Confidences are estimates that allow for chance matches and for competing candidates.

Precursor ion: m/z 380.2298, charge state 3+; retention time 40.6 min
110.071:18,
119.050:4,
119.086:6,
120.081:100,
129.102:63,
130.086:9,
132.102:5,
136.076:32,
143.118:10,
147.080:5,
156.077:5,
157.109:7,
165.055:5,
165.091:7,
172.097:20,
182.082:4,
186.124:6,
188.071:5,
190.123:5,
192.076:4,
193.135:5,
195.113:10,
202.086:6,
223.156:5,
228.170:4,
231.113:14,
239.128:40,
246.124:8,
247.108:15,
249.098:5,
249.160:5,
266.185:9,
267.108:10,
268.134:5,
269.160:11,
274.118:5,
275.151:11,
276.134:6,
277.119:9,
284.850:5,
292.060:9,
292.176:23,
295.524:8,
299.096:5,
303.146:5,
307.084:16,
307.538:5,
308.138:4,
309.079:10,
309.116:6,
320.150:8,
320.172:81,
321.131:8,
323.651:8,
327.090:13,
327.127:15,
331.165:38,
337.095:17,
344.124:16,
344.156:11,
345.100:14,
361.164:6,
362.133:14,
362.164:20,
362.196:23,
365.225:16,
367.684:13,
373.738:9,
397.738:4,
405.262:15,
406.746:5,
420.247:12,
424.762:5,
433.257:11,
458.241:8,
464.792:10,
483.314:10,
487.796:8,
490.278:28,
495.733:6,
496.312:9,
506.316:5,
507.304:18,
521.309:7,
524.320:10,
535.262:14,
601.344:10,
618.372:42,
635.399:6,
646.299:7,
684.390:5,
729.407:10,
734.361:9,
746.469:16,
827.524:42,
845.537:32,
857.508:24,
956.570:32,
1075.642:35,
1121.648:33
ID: RYLGKKVQF (high, 99%)
Modified residues: none; Chemical formula: C54H87N15O12; Monoisotopic mass: 1137.6659 Da; Mass error: +1.5 ppm; Intensity explained: 37%; Cleavages seen: 6 of 8; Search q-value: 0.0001; Protein's organism: Homo sapiens; Residues the ladder does not order: R1-Y2, Q8-F9
Fragment annotation: 120.08 imm. F, 320.17 b2, 827.52 b7-H2O, 618.37 b5, 956.57 b8-NH3, 845.54 b7, 136.08 imm. Y, 490.28 b4, 292.18 a2, 365.23 b6-NH3++, 746.47 b6, 405.26 a3, 433.26 b3, 601.34 b5-NH3, 277.12 y2-NH3, 373.74 b6++, 521.31 y4, 276.13 y2-H2O, 303.15 b2-NH3

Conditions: Sample: Homo sapiens. Recorded for this sample: material: primary tumor tissue (sigmoid colon); clinical group: colon adenocarcinoma; extract: HLA class I peptides (W6/32 immunoprecipitation). The experiment did not involve protease digestion of the sample. These spectra were measured on Orbitrap Ascend.